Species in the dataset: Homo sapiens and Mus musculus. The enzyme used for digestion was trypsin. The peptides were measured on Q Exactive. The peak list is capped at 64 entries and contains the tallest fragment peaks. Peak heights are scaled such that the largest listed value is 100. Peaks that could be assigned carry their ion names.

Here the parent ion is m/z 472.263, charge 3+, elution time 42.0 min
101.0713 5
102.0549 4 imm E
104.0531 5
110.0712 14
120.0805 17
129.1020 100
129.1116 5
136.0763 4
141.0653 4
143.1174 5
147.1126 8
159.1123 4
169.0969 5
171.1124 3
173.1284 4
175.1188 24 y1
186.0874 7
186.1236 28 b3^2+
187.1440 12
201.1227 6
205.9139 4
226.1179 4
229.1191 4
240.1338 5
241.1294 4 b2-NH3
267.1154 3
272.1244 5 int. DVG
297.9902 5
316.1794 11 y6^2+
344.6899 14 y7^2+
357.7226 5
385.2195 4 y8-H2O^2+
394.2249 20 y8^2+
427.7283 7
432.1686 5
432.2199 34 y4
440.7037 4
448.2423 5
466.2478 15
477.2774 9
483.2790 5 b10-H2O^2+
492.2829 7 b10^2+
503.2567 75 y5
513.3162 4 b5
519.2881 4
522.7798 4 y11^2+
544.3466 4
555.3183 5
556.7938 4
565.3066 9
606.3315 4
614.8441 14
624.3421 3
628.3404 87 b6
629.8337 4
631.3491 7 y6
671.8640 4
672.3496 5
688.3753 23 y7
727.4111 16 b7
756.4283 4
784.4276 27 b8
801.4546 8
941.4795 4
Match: TRLAADVGKAGAER, very high
Modified residues: none
Chemical formula: C58H103N21O20
Matched intensity: 53%
Bond coverage: 8 of 13